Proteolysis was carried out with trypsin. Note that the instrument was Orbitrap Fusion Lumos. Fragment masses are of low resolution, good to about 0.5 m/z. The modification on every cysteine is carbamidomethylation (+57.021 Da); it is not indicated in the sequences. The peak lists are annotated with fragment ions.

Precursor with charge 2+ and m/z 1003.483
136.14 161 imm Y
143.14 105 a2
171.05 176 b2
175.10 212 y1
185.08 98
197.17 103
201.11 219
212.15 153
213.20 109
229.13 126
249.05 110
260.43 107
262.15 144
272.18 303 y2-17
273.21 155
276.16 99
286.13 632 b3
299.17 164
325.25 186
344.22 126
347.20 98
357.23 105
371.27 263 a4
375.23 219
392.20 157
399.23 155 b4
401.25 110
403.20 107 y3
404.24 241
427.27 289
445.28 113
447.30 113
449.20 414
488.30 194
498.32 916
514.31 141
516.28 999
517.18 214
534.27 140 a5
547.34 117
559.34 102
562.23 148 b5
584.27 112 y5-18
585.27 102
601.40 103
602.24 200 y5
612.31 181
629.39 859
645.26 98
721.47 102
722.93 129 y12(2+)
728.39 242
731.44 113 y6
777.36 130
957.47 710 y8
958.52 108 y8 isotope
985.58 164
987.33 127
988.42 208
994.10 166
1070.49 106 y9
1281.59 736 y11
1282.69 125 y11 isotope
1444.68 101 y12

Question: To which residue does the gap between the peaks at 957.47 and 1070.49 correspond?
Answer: A difference of 113.02 is observed; it matches leucine or isoleucine (L/I), residue mass 113.08.

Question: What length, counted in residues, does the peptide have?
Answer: 17 residues in total.

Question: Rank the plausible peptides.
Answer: GIDIYYPNLPEEQANNR (confident, 99%)

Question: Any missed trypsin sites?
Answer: No.

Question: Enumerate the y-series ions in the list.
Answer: y1, y3, y5, y6, y8, y9, y11 and y12.

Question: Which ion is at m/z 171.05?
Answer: The ion b2 gives the peak at m/z 171.05; it corresponds to the first 2 residues (GI), charge 1+.

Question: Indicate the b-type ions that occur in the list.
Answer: b2, b3, b4 and b5.